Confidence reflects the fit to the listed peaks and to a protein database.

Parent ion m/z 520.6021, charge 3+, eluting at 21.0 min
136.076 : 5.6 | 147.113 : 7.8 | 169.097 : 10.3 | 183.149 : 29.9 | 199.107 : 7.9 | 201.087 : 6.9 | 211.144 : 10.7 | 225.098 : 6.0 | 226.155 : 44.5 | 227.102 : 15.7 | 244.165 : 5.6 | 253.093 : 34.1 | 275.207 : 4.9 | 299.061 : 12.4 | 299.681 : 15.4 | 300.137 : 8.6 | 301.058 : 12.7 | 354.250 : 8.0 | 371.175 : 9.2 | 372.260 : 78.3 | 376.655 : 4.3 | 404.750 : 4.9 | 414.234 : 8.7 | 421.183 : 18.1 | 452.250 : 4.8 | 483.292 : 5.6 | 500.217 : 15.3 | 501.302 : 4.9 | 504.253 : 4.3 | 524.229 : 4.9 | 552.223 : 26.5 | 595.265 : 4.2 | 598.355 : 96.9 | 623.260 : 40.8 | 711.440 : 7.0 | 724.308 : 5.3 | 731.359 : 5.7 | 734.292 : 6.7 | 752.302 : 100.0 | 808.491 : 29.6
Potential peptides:
1. DHPAMAEPLPEPKK: very high
Chemical formula: C69H110N18O21S | Monoisotopic mass: 1558.7814 Da | Mass error: +2.0 ppm | Explained intensity: 93% | Bonds covered: 11 of 13 | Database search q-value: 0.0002 | From protein: Ras/Rap GTPase-activating protein SynGAP (Syngap1, F6SEU4) | Protein positions: 1273-1286 | Organism: Mus musculus | Order not shown by the fragments: D1-H2, P3-A4
Fragment assignments:
| m/z | ion |
|---|---|
| 147.11 | y1 |
| 275.21 | y2 |
| 372.26 | y3 |
| 501.30 | y4 |
| 598.36 | y5 |
| 299.68 | y5^2 |
| 711.44 | y6 |
| 808.49 | y7 |
| 404.75 | y7^2 |
| 253.09 | b2 |
| 421.18 | b4 |
| 552.22 | b5 |
| 623.26 | b6 |
| 752.30 | b7 |
| 376.66 | b7^2 |
| 354.25 | y3-H2O |
| 483.29 | y4-H2O |
| 734.29 | b7-H2O |
| 225.10 | a2 |
| 524.23 | a5 |
| 595.27 | a6 |
| 724.31 | a7 |
| 169.10 | int PA |
| 183.15 | int PL-CO |
| 199.11 | int EP-CO |
| 201.09 | int AE |
| 211.14 | int PL |
| 226.16 | int PK |
| 227.10 | int EP |
| 300.14 | int PAM |
| 371.18 | int PAMA |
| 452.25 | int PEPK |
| 500.22 | int PAMAE |

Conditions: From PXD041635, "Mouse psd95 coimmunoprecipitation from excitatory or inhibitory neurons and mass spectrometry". The specimen is from Mus musculus. Recorded for this sample: genotype: PSD95-GFP knock-in, Cre in CaMKII excitatory neurons; neuron type: excitatory; extract: GFP nanobody pull-down of PSD95 complexes. Proteins were proteolysed with trypsin. Tandem mass spectra were obtained on LTQ by means of HCD fragmentation.